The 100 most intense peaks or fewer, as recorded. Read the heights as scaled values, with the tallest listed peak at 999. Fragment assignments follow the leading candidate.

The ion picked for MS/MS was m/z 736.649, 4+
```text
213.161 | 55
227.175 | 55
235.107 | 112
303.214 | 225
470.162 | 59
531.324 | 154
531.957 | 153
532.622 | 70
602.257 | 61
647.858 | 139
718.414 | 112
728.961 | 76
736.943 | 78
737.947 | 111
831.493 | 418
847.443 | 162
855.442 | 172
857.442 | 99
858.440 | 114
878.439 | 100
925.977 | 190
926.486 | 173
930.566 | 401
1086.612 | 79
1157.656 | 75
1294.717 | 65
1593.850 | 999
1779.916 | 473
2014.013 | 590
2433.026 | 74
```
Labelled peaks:
  213.161 int(LV)
  227.175 int(LL)
  235.107 int(SF)
  303.214 y2
  531.324 y4
  531.957 y15³⁺
  647.858 y12²⁺
  718.414 b6
  831.493 b7
  925.977 y18²⁺
  926.486 y18²⁺ 13C
  930.566 b8
  1086.612 y10
  1157.656 y11
  1294.717 y12
  1593.850 y15
  1779.916 y17
  2014.013 y19
First choice: LSFKELLVYAADPAMHAASGNLLLDKR - 0.90
Mods: none; Chemical formula: C133H215N35O38S; Theoretical neutral mass: 2942.5688 Da; Share of listed intensity explained: 79%; Bonds covered: 11 of 26; Order not fixed by the main ion series: L1-L6, A11-D12, P13-M15, A18-L23, L24-D25, K26-R27

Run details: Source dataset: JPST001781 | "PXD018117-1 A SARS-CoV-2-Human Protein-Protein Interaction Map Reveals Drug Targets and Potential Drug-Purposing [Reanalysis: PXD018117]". Protein digestion was performed with trypsin. Instrument used: Q Exactive Plus.